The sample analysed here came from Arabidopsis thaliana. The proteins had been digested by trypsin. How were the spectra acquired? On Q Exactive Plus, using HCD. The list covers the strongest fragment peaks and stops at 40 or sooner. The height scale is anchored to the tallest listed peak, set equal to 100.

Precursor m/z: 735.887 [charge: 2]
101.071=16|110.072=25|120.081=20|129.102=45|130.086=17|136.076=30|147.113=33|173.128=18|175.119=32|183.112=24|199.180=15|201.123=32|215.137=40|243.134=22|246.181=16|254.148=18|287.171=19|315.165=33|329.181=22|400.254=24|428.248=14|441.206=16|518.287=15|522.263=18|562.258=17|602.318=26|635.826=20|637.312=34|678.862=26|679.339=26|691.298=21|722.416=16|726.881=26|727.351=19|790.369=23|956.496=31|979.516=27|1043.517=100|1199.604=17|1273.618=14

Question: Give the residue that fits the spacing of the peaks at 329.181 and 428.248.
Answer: Difference 99.067, in line with valine (V) (residue mass 99.068).

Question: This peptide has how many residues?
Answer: 13 residues long.

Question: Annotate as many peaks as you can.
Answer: {"147.113": "y1", "246.181": "y2", "722.416": "y5", "956.496": "y7", "1043.517": "y8", "522.263": "y8^2+", "1199.604": "y10", "635.826": "y11^2+", "679.339": "y12^2+", "201.123": "b2", "329.181": "b4", "428.248": "b5", "602.318": "b7", "129.102": "y1-H2O", "130.086": "y1-NH3", "979.516": "y8-CH4SO", "183.112": "b2-H2O", "254.148": "b3-H2O", "173.128": "a2", "400.254": "a5", "726.881": "prec-H2O^2+", "315.165": "internal SAGV", "120.081": "imm F"}

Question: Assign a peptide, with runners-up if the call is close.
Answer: ISAGVSSM[Oxidation]SFK[GG]VK - confident

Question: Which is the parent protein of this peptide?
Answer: TOM1-like protein 1 (TOL1, Q9LFL3), residues 27 to 39; number of other genes with the same peptide: 2.